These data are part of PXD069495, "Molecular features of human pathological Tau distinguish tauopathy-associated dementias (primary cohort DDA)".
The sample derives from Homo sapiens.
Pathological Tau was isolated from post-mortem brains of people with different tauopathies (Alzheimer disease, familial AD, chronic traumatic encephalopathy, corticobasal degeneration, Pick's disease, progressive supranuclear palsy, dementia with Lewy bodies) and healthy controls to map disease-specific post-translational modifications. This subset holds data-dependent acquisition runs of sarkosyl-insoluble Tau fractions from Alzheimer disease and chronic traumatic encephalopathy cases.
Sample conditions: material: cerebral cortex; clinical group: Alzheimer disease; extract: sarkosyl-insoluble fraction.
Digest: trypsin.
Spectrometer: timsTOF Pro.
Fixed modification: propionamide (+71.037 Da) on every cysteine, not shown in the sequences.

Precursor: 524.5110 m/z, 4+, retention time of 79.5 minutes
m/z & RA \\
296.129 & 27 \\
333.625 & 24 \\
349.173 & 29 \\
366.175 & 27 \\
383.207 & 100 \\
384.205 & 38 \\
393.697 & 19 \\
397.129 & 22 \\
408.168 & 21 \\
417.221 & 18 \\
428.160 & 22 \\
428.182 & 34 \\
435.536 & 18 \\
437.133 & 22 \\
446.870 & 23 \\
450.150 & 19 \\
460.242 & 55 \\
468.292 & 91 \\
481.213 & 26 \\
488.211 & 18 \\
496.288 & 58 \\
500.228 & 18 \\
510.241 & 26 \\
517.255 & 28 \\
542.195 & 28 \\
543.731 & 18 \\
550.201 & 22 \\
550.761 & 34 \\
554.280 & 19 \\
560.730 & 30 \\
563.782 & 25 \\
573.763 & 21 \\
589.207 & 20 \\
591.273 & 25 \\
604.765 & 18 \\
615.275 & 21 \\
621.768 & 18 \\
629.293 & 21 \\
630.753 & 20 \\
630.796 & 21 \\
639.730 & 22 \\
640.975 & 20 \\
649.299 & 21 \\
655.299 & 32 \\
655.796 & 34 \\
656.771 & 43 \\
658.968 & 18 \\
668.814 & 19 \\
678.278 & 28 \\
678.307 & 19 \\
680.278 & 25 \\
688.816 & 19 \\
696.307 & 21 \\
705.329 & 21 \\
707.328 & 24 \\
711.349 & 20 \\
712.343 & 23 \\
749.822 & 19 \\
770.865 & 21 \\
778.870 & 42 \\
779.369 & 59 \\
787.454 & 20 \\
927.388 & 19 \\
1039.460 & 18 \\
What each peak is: no ion series assigned
Proposed sequence: unassigned
Observed mass: 2094.015 Da